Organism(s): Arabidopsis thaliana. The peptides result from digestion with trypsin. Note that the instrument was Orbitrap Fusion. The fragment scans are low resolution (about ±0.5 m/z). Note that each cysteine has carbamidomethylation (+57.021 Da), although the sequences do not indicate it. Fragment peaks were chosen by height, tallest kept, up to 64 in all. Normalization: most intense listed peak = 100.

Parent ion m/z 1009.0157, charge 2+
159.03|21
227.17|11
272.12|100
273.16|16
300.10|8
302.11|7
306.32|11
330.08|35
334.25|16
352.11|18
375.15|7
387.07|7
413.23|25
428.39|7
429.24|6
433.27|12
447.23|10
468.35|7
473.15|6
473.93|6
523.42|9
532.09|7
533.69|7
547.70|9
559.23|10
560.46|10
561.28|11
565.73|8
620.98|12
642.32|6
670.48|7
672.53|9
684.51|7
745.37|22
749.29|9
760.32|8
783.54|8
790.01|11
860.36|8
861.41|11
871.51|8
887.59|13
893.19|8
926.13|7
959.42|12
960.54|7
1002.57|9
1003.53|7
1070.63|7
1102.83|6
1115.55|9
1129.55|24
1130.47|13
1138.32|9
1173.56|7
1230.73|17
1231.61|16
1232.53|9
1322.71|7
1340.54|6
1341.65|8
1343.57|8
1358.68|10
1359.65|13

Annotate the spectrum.
- y2, 272.12
- y3, 387.07
- y6, 745.37
- y7, 860.36
- y8, 959.42
- y10, 1129.55
- y10^2, 565.73
- y11, 1230.73
- y12, 1358.68
- b2, 227.17
- b3, 413.23
- y12-H2O, 1340.54
- y12-NH3, 1341.65
- b7-NH3, 871.51
- Imm-W, 159.03
- y8 M+1, 960.54
- y10 M+1, 1130.47
- y11 M+1, 1231.61

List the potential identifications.
1. LLWFVQTGLVDGWDDPR - 0.99

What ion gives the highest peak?
m/z 272.12 is assigned as y2, that is, the last 2 residues (PR), charge 1+.